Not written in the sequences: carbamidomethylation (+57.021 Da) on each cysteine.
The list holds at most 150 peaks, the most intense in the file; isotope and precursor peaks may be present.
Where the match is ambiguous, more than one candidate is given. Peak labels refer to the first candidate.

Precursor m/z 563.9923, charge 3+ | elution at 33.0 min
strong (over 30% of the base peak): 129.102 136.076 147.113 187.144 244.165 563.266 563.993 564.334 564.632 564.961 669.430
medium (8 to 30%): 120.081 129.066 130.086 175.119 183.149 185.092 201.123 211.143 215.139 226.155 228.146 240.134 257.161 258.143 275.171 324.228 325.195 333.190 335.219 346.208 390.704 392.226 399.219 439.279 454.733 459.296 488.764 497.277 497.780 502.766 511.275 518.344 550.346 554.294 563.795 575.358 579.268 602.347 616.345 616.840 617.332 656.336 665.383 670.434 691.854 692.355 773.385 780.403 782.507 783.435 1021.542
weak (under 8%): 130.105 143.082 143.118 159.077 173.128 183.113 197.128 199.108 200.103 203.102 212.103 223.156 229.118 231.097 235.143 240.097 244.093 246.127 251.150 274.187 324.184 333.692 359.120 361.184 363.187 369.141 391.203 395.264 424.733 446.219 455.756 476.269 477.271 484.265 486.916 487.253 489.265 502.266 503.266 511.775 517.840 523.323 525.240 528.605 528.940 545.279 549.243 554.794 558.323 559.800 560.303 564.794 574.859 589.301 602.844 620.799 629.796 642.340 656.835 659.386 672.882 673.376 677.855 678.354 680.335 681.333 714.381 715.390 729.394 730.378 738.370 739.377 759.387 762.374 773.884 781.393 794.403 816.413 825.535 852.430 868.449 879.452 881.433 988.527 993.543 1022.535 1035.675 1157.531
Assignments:
129.102 y1-H2O+
130.086 y1-NH3+
130.105 y1-H2O+ 13C
147.113 y1+
228.146 b2+
257.161 y2-H2O+
258.143 y2-NH3+
275.171 y2+
324.184 b6-H2O++
324.228 int(LPL)
325.195 b3+
333.190 b6++
333.692 b6++ 13C
335.219 y6++
346.208 y3+
359.120 int(DDQ)
390.704 b7++
391.203 b7++ 13C
395.264 int(PLIA)
446.219 b8-NH3++
454.733 b8++
459.296 y4+
502.266 b9-H2O++
502.766 b9-NH3++
503.266 b9-NH3++ 13C
511.275 b9++
511.775 b9++ 13C
523.323 int(PLIAQ)
550.346 b5+
558.323 precursor-NH3+++
559.800 b10++
560.303 b10++ 13C
563.993 precursor+++
616.345 b11++
616.840 b11++ 13C
669.430 y6+
670.434 y6+ 13C
672.882 b12++
780.403 b7+
782.507 y7+
993.543 a9+
1021.542 b9+
Ranking:
#1 RAPPKDDQLPLIAQK: 0.99
Calculated mass: 1688.9574 Da | Cleavages seen: 12 of 14 | Protein match: ATP-dependent 6-phosphofructokinase (100115310, A0A7M7HAR5) | Protein positions: 493-507 | Organism: Nasonia vitripennis | Observed mass: 1688.955 Da | Stretches of unproven order: R1-A2, P4-K5

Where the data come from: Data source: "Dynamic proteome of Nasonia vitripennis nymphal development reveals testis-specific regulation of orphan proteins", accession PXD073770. Species of origin: Nasonia vitripennis. Enzymatic digestion was performed using trypsin. Recorded on Q Exactive HF.